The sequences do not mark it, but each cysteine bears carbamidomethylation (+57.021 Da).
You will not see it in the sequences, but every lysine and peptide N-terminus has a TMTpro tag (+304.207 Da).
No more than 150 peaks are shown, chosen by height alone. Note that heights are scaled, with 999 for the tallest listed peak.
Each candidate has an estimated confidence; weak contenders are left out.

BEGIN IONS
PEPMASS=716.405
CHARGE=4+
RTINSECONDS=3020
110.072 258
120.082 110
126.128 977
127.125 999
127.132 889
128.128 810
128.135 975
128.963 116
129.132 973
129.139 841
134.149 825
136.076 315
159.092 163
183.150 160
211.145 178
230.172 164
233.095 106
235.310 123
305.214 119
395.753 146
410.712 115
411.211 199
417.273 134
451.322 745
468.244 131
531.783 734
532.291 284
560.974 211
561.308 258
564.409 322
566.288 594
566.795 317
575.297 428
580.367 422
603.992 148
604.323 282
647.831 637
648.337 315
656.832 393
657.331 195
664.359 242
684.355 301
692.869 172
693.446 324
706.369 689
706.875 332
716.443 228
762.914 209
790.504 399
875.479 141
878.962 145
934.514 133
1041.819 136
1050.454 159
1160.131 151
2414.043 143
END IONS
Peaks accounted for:
y_1 +K	451.322
y_2 +E	580.367
y_3 +L	693.446
y_4 +P	790.504
y_4^2	395.753
b_3 +YTD	684.355
b_4^2 +H	411.211
b_5 +L	934.514
b_6^2 +Q	531.783
b_7^2 +S	575.297
b_8^2 +Y	656.832
b_9^2 +V	706.369
b_10^2 +I	762.914
b_7-18^2	566.288
b_8-18^2	647.831
b_12-18^2	878.962
int. PL-28	183.150
int. PL	211.145
int. QPLE	468.244
H immonium	110.072
Y immonium	136.076
intact tag	305.214
reporter	126.128
reporter	127.125
reporter	127.132
reporter	128.128
reporter	128.135
reporter	129.132
reporter	129.139
reporter	134.149
b_7-18^2 13C	566.795
b_8-18^2 13C	648.337
b_8^2 13C	657.331
b_9^2 13C	706.875
Suggested sequence: YTDHLQSYVIYSLGQPLEK
Match confidence: good
Theoretical neutral mass: 2861.5460 Da
Intensity explained: 80%
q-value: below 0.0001
From protein: Exocyst complex component 1 (Exoc1, Q8R3S6)
Position in protein: 759-777
Protein's organism: Mus musculus
Order taken from the database: Y1-D3, Y11-Q15

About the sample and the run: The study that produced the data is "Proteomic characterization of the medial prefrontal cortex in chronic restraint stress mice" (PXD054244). The sample analysed here came from Mus musculus. The digestion used trypsin. Run on Orbitrap Fusion Lumos.